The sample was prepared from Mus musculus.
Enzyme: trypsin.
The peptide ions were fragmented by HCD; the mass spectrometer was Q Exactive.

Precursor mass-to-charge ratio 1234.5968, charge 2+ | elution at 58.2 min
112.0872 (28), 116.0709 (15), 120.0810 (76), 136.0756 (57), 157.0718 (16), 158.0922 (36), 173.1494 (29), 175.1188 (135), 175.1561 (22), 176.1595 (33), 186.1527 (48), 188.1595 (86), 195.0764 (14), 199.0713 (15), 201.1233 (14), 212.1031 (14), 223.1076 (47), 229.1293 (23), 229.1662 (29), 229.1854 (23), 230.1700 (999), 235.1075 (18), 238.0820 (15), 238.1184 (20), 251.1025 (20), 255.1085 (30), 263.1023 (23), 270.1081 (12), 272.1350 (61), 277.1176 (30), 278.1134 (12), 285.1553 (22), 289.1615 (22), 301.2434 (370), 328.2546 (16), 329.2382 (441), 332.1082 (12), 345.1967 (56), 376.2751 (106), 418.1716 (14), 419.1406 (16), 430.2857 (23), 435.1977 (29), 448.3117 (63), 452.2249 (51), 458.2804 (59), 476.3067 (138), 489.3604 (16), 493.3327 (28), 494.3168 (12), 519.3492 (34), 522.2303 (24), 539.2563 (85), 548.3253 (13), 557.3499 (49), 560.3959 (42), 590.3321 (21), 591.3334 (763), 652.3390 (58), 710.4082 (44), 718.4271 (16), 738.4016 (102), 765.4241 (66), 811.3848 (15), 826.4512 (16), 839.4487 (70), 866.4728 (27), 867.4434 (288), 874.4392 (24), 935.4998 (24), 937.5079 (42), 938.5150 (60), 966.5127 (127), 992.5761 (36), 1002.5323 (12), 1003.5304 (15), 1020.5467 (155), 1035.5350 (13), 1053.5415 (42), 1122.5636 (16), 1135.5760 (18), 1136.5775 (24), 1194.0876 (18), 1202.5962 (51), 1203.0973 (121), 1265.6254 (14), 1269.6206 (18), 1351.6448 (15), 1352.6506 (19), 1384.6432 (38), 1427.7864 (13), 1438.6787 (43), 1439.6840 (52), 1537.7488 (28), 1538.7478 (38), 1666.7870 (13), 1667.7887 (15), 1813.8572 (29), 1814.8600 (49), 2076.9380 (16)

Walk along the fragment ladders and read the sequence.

Precursor m/z = 1234.5968, charge = 2+, neutral mass = 2467.179 Da.

From the C-terminus, the y series, with water plus one proton (19.018) as its origin:
y1 175.1188: +156.1010 = R
y2 289.1615: +114.0427 = N
y3 452.2249: +163.0634 = Y
y4 539.2563: +87.0314 = S
y5 652.3390: +113.0827 = L/I
y6 765.4241: +113.0851 = L/I
y7 866.4728: +101.0487 = T
y8 937.5079: +71.0351 = A
Step from the final y ion to the whole peptide (MH+): 1530.68 = residues not identified by this step

b ladder as read from the N-terminus, with a proton (1.007) as the base:
b1 329.2382: +328.2309 = V with the terminal +229.16
b2 476.3067: +147.0685 = F
b3 591.3334: +115.0267 = D
b4 738.4016: +147.0682 = F
b5 867.4434: +129.0418 = E
b6 966.5127: +99.0693 = V
b7 1053.5415: +87.0288 = S
b9 1269.6206: +216.0791 = perhaps D + T, or E + S (order unknown)
b10 1384.6432: +115.0226 = D

Given the precursor mass, the b ion at 1384.6432 and the y ion at 937.5079 break bonds that are 147.04 apart: M(+15.99)

Partial sequence: (tmt)-VFDFEVS[216.0791]DM(ox)ATLLSYNR. Read L as L or I.

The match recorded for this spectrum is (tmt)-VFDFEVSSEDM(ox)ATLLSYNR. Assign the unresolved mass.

Gap 216.0791 -> SE (216.075)
The whole peptide comes to 2467.178 Da, against 2467.179 measured.

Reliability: 0.99
Labelled peaks:
* 230.1700 = whole tag
* 591.3334 = b3
* 329.2382 = b1
* 301.2434 = a1
* 867.4434 = b5
* 1020.5467 = y9-64
* 476.3067 = b2
* 175.1188 = y1
* 966.5127 = b6
* 1203.0973 = p-64(2+) iso1
* 738.4016 = b4
* 539.2563 = y4
* 120.0810 = immonium F
* 839.4487 = a5
* 765.4241 = y6
* 448.3117 = a2
* 272.1350 = y2-17
* 938.5150 = a6
* 652.3390 = y5
* 136.0756 = immonium Y
* 1439.6840 = y13-64 iso1
* 1202.5962 = p-64(2+)
* 452.2249 = y3
* 1814.8600 = y16-64 iso1
* 223.1076 = internal-SY-28
* 710.4082 = a4
* 1438.6787 = y13-64
* 937.5079 = y8
* 1053.5415 = b7
* 1384.6432 = b10
* 1538.7478 = y14-64 iso1
* 158.0922 = y1-17
* 277.1176 = internal-FE
* 435.1977 = y3-17
* 1813.8572 = y16-64
* 112.0872 = immonium R-17
* 1537.7488 = y14-64
* 866.4728 = y7
* 1136.5775 = y10-64 iso1
* 522.2303 = y4-17
* 263.1023 = internal-FD
* 289.1615 = y2
* 251.1025 = internal-SY
* 1352.6506 = y12-64 iso1
* 1135.5760 = y10-64
* 1269.6206 = b9
* 235.1075 = internal-FD-28
* 1122.5636 = b8-18
* 419.1406 = internal-SSED
* 1351.6448 = y12-64
* 1667.7887 = y15-64 iso1
* 201.1233 = internal-LS
* 1035.5350 = b7-18
* 1666.7870 = y15-64
* 278.1134 = internal-YN
* 332.1082 = internal-SED